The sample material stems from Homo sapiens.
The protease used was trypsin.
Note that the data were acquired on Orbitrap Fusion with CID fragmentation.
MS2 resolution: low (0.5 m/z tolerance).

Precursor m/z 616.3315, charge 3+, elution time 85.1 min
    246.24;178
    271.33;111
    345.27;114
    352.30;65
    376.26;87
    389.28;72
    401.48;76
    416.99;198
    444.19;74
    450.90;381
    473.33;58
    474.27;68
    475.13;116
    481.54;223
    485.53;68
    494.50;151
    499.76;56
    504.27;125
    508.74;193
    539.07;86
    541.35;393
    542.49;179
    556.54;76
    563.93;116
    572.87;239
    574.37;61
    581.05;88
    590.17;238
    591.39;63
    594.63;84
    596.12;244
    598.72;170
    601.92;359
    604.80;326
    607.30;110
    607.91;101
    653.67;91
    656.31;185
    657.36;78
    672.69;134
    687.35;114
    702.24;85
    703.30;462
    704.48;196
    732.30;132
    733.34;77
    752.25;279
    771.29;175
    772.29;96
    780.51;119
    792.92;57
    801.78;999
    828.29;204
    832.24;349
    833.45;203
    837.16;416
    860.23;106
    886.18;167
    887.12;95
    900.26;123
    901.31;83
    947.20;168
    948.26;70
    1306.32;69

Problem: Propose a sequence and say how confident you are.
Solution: [TMT6plex]-EQSLNVSQDLDTIR
Assignment confidence: high, 98%
Also possible: -

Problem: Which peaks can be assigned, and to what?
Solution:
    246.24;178 [unknown]
    271.33;111 [unknown]
    345.27;114 [unknown]
    352.30;65 [unknown]
    376.26;87 [unknown]
    389.28;72 [y3]
    401.48;76 [unknown]
    416.99;198 [unknown]
    444.19;74 [unknown]
    450.90;381 [b6 2+]
    473.33;58 [unknown]
    474.27;68 [y8 2+]
    475.13;116 [unknown]
    481.54;223 [unknown]
    485.53;68 [b7-H2O 2+]
    494.50;151 [b7 2+]
    499.76;56 [unknown]
    504.27;125 [y4]
    508.74;193 [unknown]
    539.07;86 [unknown]
    541.35;393 [unknown]
    542.49;179 [unknown]
    556.54;76 [unknown]
    563.93;116 [unknown]
    572.87;239 [unknown]
    574.37;61 [b3]
    581.05;88 [y10 2+]
    590.17;238 [unknown]
    591.39;63 [unknown]
    594.63;84 [unknown]
    596.12;244 [unknown]
    598.72;170 [unknown]
    601.92;359 [unknown]
    604.80;326 [unknown]
    607.30;110 [unknown]
    607.91;101 [unknown]
    653.67;91 [unknown]
    656.31;185 [unknown]
    657.36;78 [unknown]
    672.69;134 [unknown]
    687.35;114 [b4]
    702.24;85 [unknown]
    703.30;462 [unknown]
    704.48;196 [unknown]
    732.30;132 [y6]
    733.34;77 [y6 13C]
    752.25;279 [unknown]
    771.29;175 [unknown]
    772.29;96 [unknown]
    780.51;119 [b12 2+]
    792.92;57 [unknown]
    801.78;999 [unknown]
    828.29;204 [unknown]
    832.24;349 [unknown]
    833.45;203 [unknown]
    837.16;416 [b13 2+]
    860.23;106 [unknown]
    886.18;167 [unknown]
    887.12;95 [unknown]
    900.26;123 [unknown]
    901.31;83 [unknown]
    947.20;168 [unknown]
    948.26;70 [unknown]
    1306.32;69 [unknown]

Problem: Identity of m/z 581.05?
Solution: The signal at m/z 581.05 corresponds to y10 2+, namely the last 10 residues (NVSQDLDTIR), charge 2+.